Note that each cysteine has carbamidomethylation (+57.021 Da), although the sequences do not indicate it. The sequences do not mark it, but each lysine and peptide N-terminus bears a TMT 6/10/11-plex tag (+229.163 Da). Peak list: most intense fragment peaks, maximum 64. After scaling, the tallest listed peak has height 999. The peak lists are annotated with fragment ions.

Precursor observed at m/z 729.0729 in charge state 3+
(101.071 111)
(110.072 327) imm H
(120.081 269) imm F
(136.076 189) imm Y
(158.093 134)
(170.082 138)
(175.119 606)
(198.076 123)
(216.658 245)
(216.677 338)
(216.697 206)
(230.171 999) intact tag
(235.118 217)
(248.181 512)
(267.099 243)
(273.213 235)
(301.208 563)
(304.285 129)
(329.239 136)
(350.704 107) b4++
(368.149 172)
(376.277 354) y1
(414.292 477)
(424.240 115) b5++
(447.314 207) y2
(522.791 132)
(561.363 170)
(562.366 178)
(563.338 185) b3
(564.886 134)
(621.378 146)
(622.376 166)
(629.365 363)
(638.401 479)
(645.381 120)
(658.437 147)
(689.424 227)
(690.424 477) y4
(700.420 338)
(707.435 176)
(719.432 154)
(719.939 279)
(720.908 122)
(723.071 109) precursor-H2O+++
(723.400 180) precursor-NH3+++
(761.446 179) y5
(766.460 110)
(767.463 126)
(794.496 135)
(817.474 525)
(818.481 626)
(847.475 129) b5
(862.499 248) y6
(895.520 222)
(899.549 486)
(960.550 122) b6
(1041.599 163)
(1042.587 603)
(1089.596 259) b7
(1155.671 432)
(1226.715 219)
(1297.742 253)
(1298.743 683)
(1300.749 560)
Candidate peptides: {"GYLHFLEPHTAGWAK": "almost certain, 99%"}
Mass error: +3.8 ppm; Explained intensity: 25%; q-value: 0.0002; Protein: Kinesin-like protein KIF1A (Kif1a, F1M4A4); Position in protein: 1597-1611; Organism: Rattus norvegicus
Probably co-isolated: AIFQQPPLGVR (2+), giving 175.119 is y1, 414.292 is b2, 561.363 is b3, 638.401 is y6, 689.424 is b4, 766.460 is y7, 817.474 is b5

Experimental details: Material from Rattus norvegicus was analysed. The peptides come from proteins digested with trypsin. Spectra were recorded on Q Exactive HF using HCD fragmentation.